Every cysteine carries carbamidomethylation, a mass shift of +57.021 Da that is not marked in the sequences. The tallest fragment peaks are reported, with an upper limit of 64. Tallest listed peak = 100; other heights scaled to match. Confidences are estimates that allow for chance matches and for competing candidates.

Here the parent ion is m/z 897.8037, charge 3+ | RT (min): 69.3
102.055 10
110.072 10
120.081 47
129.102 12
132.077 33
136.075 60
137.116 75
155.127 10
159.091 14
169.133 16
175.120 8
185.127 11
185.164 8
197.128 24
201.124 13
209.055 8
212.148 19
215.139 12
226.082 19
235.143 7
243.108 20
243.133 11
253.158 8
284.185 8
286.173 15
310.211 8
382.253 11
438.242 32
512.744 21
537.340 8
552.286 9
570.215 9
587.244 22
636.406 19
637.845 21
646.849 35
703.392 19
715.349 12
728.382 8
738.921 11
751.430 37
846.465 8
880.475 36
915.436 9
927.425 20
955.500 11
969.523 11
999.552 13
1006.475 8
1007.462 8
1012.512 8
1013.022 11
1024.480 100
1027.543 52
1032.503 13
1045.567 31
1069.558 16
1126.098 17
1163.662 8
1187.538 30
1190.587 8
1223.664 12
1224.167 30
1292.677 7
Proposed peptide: R[+10.0083]LGSLVDEFK[+8.0142]ELVYPPDYNPEGK[+8.0142] - very strong
Mods: a heavy SILAC label on R1, a heavy SILAC label on K10 and a heavy SILAC label on K23; Formula: C104[13C]18H185N21[15N]8O38; Monoisotopic mass: 2690.3802 Da; Precursor error: +3.4 ppm; Bonds covered: 16 of 22
What each peak is: 155.13 is y1, 212.15 is y2, 438.24 is y4, 552.29 is y5, 715.35 is y6, 927.43 is y8, 1024.48 is y9, 512.74 is y9++, 1187.54 is y10, 537.34 is b5, 636.41 is b6, 751.43 is b7, 880.48 is b8, 1027.54 is b9, 1163.66 is b10, 646.85 is b11++, 703.39 is b12++, 137.12 is y1-H2O, 1006.48 is y9-H2O, 1007.46 is y9-NH3, 637.85 is b11-H2O++, 999.55 is a9, 201.12 is internal-SL, 215.14 is internal-EL-CO, 243.13 is internal-EL, 284.19 is internal-FK[+8.0142], 587.24 is internal-PPDYN, 102.06 is immonium E, 120.08 is immonium F, 136.08 is immonium Y

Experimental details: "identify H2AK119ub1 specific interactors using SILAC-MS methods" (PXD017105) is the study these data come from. The sample was prepared from Homo sapiens. Sample conditions: strain: HEK293T; material: nuclear extract pull-down; extract: mononucleosome pull-down, in-gel digest; bait: H2AK119ub1 mononucleosome and unmodified H2A mononucleosome mixed. Digestion protease: trypsin. Fragment spectra were generated by HCD and measured on Q Exactive.